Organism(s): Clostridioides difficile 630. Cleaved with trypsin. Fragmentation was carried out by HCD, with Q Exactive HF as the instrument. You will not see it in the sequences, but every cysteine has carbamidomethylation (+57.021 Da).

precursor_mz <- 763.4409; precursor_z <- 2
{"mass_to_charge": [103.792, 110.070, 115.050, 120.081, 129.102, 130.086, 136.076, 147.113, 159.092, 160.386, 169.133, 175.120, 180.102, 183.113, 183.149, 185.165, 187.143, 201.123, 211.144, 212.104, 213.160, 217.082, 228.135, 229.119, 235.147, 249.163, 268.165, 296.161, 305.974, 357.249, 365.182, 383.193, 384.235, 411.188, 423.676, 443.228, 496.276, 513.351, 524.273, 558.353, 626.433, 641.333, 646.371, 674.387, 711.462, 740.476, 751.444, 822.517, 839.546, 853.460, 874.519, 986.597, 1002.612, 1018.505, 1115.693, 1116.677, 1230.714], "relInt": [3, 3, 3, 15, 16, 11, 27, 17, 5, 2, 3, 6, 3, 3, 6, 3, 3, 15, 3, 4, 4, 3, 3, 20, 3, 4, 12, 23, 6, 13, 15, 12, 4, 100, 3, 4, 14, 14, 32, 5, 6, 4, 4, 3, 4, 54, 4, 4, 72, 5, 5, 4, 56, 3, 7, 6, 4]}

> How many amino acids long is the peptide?
Peptide length = 13 residues.

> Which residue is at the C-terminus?
Residue: lysine (K).

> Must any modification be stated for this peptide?
Yes. Modification list: cyclisation to pyroglutamate on the N-terminus.

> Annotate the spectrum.
y1 +K at 147.113, y3 +PI at 357.249, y4 +R at 513.351, y5 +L at 626.433, y6 +N at 740.476, y7 +V at 839.546, y8 +Y at 1002.612, y9 +L at 1115.693, y9 2+ at 558.353, y10 +D at 1230.714, b3 +(-17.03)-QAL at 296.161, b4 +D at 411.188, b5 +L at 524.273, y1-H2O at 129.102, y1-NH3 at 130.086, y7-NH3 at 822.517, a3 at 268.165, a4 at 383.193, a5 at 496.276, internal PI-CO at 183.149, internal LD-CO at 201.123, internal PI at 211.144, internal NL at 228.135, internal LD at 229.119, internal NLR at 384.235, Y immonium at 136.076

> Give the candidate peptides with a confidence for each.
(-17.03)-QALDLYVNLRPIK [0.99]

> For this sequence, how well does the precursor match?
Calc. m/z 763.4405, error +0.5 ppm.

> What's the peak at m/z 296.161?
m/z: 296.161 | Ion: b3 | Description: the first 3 residues (QAL), charge 1+